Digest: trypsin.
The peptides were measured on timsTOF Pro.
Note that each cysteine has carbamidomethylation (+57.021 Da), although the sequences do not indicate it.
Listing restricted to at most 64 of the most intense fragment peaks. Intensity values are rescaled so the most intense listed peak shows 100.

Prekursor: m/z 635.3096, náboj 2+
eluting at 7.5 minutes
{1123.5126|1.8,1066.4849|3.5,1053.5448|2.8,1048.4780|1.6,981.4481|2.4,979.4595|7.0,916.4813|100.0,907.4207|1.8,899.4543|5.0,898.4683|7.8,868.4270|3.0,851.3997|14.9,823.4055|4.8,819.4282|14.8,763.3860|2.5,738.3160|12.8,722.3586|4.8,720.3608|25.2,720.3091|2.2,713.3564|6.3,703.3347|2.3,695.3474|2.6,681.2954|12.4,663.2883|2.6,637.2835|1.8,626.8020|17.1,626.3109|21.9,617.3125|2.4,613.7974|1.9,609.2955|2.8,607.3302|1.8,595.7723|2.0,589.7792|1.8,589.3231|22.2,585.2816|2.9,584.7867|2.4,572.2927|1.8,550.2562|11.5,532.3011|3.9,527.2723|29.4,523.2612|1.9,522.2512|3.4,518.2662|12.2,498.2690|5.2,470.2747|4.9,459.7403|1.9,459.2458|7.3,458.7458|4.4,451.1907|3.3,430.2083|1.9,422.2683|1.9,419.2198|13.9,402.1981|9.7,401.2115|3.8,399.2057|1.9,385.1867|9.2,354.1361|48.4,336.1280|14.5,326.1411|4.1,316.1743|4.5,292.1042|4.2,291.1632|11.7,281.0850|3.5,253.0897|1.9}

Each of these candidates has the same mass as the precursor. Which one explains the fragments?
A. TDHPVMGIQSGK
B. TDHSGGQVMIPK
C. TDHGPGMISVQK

A
Matched b and y ions stand at 20 for A, 7 for B and 7 for C.

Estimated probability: 99%
Fragment annotation: 253.0897 = int DH, 291.1632 = y3, 326.1411 = a3, 336.1280 = b3-H2O, 354.1361 = b3, 385.1867 = int PVMG, 401.2115 = y4-H2O, 402.1981 = y4-NH3, 419.2198 = y4, 430.2083 = int MGIQ, 451.1907 = b4, 458.7458 = y9(2+), 498.2690 = int PVMGI, 518.2662 = y10-H2O(2+), 527.2723 = y10(2+), 532.3011 = y5, 550.2562 = b5, 572.2927 = y6-NH3, 584.7867 = y11(2+), 589.3231 = y6, 626.3109 = parent-H2O(2+), 626.8020 = parent-NH3(2+), 663.2883 = b6-H2O, 681.2954 = b6, 703.3347 = y7-NH3, 720.3091 = b7-H2O, 720.3608 = y7, 738.3160 = b7, 819.4282 = y8, 823.4055 = a8, 851.3997 = b8, 898.4683 = y9-H2O, 899.4543 = y9-NH3, 916.4813 = y9, 979.4595 = b9, 1048.4780 = b10-H2O, 1053.5448 = y10, 1066.4849 = b10, 1123.5126 = b11